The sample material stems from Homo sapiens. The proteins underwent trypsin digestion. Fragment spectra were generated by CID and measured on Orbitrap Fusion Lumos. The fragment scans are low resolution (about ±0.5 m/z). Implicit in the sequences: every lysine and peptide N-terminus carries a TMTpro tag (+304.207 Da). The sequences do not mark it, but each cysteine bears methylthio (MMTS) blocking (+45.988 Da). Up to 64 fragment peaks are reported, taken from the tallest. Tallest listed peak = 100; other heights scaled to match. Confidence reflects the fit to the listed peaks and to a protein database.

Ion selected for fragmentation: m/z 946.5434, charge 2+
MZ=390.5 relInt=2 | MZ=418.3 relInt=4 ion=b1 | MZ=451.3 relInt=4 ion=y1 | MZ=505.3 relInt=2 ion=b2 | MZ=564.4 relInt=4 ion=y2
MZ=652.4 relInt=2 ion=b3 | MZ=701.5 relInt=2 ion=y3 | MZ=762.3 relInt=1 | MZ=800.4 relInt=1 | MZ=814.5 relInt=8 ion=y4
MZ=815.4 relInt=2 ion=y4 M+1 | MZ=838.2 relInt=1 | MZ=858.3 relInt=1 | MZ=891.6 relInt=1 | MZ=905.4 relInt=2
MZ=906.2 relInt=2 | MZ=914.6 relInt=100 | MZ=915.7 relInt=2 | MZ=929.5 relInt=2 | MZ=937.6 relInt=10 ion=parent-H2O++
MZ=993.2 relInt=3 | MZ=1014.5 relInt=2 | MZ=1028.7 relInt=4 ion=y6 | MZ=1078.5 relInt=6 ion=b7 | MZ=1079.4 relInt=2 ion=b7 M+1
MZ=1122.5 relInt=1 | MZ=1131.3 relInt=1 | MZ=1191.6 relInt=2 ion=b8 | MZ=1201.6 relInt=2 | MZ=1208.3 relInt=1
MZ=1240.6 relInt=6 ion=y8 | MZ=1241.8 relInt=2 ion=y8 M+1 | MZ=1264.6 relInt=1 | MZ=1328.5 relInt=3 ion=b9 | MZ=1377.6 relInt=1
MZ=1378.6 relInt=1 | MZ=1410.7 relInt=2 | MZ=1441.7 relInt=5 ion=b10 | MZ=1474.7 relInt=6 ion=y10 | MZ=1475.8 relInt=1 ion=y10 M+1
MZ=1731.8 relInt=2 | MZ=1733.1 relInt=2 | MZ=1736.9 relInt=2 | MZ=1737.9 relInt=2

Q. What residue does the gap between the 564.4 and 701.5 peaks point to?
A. Gap of 137.1 observed, consistent with residue mass 137.1 for histidine (H).

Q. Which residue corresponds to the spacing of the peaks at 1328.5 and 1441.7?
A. Gap of 113.2 observed, consistent with residue mass 113.1 for leucine or isoleucine (L/I).

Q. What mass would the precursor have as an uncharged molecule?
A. Using (m/z − 1.00728) × 2, the mass is 1891.072 Da.

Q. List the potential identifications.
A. ISM[Oxidation]PDVDLHLK
Certainty: 99%

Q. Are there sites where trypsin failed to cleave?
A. Zero.